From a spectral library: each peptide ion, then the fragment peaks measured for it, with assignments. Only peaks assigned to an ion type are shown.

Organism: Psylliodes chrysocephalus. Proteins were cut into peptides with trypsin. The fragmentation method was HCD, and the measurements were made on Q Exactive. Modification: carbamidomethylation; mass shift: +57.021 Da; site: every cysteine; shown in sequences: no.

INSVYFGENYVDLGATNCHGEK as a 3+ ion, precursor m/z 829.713
200.14 12 a(2)
202.08 12 NS internal
211.11 20 b(2)-NH3
228.13 74 b(2)
235.14 6 VY-CO internal
250.12 5 NY-CO internal
263.14 7 VY internal
278.11 7 NY internal
283.14 28 YF-CO internal
297.16 78 b(3)-H2O
301.11 13 GEN internal
301.15 20 NSV internal
311.14 15 YF internal
315.17 57 b(3)
332.16 5 SVY-H2O internal
333.18 20 y(3)
334.14 5 FGE internal
350.17 13 SVY internal
368.16 5 YFG internal
386.24 8 a(4)
396.22 28 b(4)-H2O
397.21 9 b(4)-NH3
414.23 8 b(4)
448.18 10 FGEN internal
464.18 8 GENY internal
470.24 14 y(4)
487.21 7 y(9)++
543.75 7 y(10)++
650.80 6 y(12)++
744.31 17 y(6)
789.35 13 y(14)++
845.36 36 y(7)
853.88 7 y(15)++
873.38 12 y(16)-H2O++
882.39 49 y(16)++
916.40 21 y(8)
947.41 10 y(17)-NH3++
955.92 53 y(17)++
973.42 100 y(9)
1028.45 8 y(18)-H2O++
1028.94 18 y(18)-NH3++
1037.45 60 y(18)++
1086.50 52 y(10)
1121.99 6 y(20)-NH3++
1130.51 20 y(20)++
1183.52 8 y(11)-H2O
1184.50 9 y(11)-NH3
1187.53 8 b(10)
1201.53 96 y(11)
1300.60 45 y(12)
1463.66 15 y(13)
1577.71 13 y(14)
1763.78 11 y(16)
Conf.: secure, 99%

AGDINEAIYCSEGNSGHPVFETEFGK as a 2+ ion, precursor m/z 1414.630
204.13 6 y(2)
244.09 21 b(3)
315.13 19 NEA internal
329.18 8 a(4)
351.20 24 y(3)
357.18 8 b(4)
428.21 18 INEA internal
454.19 6 b(5)-NH3
471.22 5 b(5)
480.25 13 y(4)
581.29 22 y(5)
582.25 2 b(6)-H2O
583.24 14 b(6)-NH3
600.26 19 b(6)
643.30 6 a(7)
653.30 10 b(7)-H2O
654.27 26 b(7)-NH3
671.30 42 b(7)
710.33 16 y(6)
766.37 3 b(8)-H2O
767.36 14 b(8)-NH3
784.38 31 b(8)
857.40 32 y(7)
929.44 3 b(9)-H2O
930.42 3 b(9)-NH3
947.45 15 b(9)
1022.94 10 y(18)++
1035.50 2 y(9)-H2O
1053.52 100 y(9)
1079.47 7 y(19)++
1107.48 2 b(10)
1115.00 14 y(20)++
1179.51 9 y(21)++
1190.57 8 y(10)
1236.54 14 y(22)++
1247.60 12 y(11)
1284.56 2 y(23)-NH3++
1293.08 12 y(23)++
1305.54 2 b(12)-H2O
1334.64 16 y(12)
1350.59 3 y(24)++
1405.61 17 p-H2O++
1406.11 35 p-NH3++
1448.66 6 y(13)
1505.71 26 y(14)
1634.75 9 y(15)
1721.78 26 y(16)
1757.71 2 b(17)-H2O
1758.70 6 b(17)-NH3
1775.73 31 b(17)
1863.82 5 y(17)-H2O
1864.77 7 y(17)-NH3
1881.81 40 y(17)
1971.83 8 b(19)
2026.84 5 y(18)-H2O
2027.83 10 y(18)-NH3
2044.84 70 y(18)
2118.93 2 b(20)
2140.91 2 y(19)-NH3
2157.96 20 y(19)
2229.02 11 y(20)
2229.99 10 b(21)-H2O
2247.92 8 b(21)
2478.02 3 b(23)
Conf.: secure, 99%